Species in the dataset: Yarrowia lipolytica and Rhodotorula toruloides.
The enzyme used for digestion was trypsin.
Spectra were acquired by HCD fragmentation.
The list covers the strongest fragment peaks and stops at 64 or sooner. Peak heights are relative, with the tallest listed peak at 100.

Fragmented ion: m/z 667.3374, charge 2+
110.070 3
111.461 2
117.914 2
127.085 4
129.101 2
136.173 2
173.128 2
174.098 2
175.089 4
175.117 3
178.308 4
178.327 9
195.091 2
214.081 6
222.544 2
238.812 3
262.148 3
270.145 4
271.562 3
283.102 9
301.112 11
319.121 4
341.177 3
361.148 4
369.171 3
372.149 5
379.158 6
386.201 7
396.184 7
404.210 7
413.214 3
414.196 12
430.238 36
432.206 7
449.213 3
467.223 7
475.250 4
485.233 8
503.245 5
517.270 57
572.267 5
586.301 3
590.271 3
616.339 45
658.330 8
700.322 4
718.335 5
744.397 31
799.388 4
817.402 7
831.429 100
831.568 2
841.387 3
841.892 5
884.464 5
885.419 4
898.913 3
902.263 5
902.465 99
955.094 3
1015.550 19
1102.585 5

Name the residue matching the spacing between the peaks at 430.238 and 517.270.
Here the gap is 87.032, a match for serine (S) with its residue mass of 87.032.

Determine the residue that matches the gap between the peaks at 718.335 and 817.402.
The residue matching the gap of 99.067 is valine (V), residue mass 99.068.

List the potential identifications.
GSSSLASQVSPASR
ID confidence: 0.99

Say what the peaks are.
175.117 is y1+, 214.081 is b3-H2O+, 262.148 is y2+, 301.112 is b4-H2O+, 319.121 is b4+, 386.201 is int ASQV, 404.210 is a5+, 413.214 is y4-NH3+, 414.196 is b5-H2O+, 430.238 is y4+, 432.206 is b5+, 475.250 is a6+, 485.233 is b6-H2O+, 503.245 is b6+, 517.270 is y5+, 572.267 is b7-H2O+, 586.301 is y12-H2O++, 590.271 is b7+, 616.339 is y6+, 658.330 is precursor-H2O++, 700.322 is b8-H2O+, 718.335 is b8+, 744.397 is y7+, 799.388 is b9-H2O+, 817.402 is b9+, 831.429 is y8+, 884.464 is y9-H2O+, 902.465 is y9+, 1015.550 is y10+, 1102.585 is y11+